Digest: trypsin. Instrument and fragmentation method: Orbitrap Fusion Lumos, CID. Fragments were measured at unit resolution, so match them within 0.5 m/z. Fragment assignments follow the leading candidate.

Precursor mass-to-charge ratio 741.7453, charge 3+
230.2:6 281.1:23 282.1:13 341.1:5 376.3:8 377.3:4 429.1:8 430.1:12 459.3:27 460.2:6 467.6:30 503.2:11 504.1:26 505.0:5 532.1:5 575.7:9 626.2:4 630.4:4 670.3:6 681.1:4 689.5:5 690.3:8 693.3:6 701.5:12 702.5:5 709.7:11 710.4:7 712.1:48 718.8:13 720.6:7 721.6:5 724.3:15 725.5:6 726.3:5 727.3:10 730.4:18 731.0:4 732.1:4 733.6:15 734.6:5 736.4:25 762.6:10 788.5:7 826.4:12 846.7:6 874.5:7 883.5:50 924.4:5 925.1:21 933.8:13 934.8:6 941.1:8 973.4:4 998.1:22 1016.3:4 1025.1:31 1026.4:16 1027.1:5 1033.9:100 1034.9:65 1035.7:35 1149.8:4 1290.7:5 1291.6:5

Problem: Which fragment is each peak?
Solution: 376.3: y1+, 459.3: b2+, 460.2: b2+ isotope, 467.6: y4++, 575.7: y6++, 626.2: y7++, 630.4: b4+, 689.5: b12++, 690.3: y8++, 701.5: b5+, 702.5: b5+ isotope, 709.7: y9-H2O++, 718.8: y9++, 733.6: y2+, 734.6: y2+ isotope, 788.5: b6+, 826.4: y12++, 846.7: y3+, 933.8: y4+, 934.8: y4+ isotope, 973.4: b8+, 1149.8: y6+, 1290.7: b11+

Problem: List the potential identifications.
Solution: (tmt)-NDNGASGQTSESIK(tmt)K(tmt)
Match confidence: confident, 99%

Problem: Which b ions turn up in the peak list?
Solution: b2, b4, b5, b6, b8, b11 and b12.

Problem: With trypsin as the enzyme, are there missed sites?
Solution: 1 (after K14).